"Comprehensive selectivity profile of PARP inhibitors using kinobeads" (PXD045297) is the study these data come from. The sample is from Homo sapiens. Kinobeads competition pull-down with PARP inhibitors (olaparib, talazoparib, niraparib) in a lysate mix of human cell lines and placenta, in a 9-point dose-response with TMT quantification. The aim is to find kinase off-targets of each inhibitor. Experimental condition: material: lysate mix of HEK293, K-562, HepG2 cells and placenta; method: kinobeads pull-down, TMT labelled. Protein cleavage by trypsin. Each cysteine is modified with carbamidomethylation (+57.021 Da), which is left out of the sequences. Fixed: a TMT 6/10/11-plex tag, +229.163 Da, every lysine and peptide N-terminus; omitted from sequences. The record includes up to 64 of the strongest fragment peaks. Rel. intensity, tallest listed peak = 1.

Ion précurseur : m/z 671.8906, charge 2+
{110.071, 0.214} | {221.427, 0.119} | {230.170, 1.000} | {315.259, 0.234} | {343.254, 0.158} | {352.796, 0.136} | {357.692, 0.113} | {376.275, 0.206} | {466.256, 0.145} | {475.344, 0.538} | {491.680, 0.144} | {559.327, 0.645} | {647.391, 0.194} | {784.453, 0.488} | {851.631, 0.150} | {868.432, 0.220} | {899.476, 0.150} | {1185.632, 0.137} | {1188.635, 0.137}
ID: LTDHGDVK
Posterior probability: 0.99
Formula: C53[13C]8H101N13[15N]2O18 | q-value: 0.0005 | Measured neutral mass: 1341.767 Da | Termini: one end was not made by the enzyme
Fragment assignments:
{110.071, 0.214} immonium H | {221.427, 0.119} n/a | {230.170, 1.000} cleaved tag | {315.259, 0.234} a1 | {343.254, 0.158} b1 | {352.796, 0.136} n/a | {357.692, 0.113} n/a | {376.275, 0.206} y1 | {466.256, 0.145} n/a | {475.344, 0.538} y2 | {491.680, 0.144} n/a | {559.327, 0.645} b3 | {647.391, 0.194} y4 | {784.453, 0.488} y5 | {851.631, 0.150} n/a | {868.432, 0.220} b6 | {899.476, 0.150} y6 | {1185.632, 0.137} n/a | {1188.635, 0.137} n/a